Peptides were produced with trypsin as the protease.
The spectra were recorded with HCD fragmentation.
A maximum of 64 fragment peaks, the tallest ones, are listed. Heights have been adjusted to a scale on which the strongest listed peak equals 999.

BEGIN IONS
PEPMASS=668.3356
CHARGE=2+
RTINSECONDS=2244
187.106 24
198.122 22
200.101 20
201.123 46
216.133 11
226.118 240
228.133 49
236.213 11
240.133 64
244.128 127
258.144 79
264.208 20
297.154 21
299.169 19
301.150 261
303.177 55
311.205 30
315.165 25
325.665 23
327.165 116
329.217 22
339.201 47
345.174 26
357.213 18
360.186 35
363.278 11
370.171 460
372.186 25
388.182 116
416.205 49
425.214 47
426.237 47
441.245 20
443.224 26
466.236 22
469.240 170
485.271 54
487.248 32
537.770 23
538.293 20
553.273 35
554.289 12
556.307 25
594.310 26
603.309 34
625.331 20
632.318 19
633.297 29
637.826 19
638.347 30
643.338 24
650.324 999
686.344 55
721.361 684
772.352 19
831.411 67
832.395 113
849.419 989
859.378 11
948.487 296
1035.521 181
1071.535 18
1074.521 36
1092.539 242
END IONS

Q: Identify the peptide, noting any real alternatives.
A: (+43.01)-SLGSVQAPSYGAR (confidence 99%)

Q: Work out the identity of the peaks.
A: 187.106: internal-SV, 200.101: internal-QA, 216.133: a2, 226.118: b2-H2O, 228.133: internal-VQ, 240.133: internal-LGS-H2O, 244.128: b2, 258.144: internal-LGS, 297.154: internal-QAP, 299.169: internal-VQA, 301.150: b3, 303.177: y3, 315.165: internal-SVQ, 325.665: y6++, 357.213: internal-LGSV, 360.186: a4, 370.171: b4-H2O, 372.186: internal-GSVQ, 388.182: b4, 416.205: y8-H2O++, 425.214: y8++, 466.236: y4, 469.240: b5-H2O, 487.248: b5, 537.770: y11-H2O++, 553.273: y5, 594.310: y12-H2O++, 632.318: y6-H2O, 633.297: y6-NH3, 650.324: y6, 686.344: b7, 721.361: y7, 831.411: y8-H2O, 832.395: y8-NH3, 849.419: y8, 948.487: y9, 1035.521: y10, 1074.521: y11-H2O, 1092.539: y11

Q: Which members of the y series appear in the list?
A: y3, y4, y5, y6, y7, y8, y9, y10 and y11.

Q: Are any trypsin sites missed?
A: It has none.

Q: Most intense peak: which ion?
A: The peak at m/z 650.324 comes from y6, that is, the last 6 residues (PSYGAR), charge 1+.

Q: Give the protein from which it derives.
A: Keratin, type I cytoskeletal 18 (KRT18, P05783), residues 15 to 27.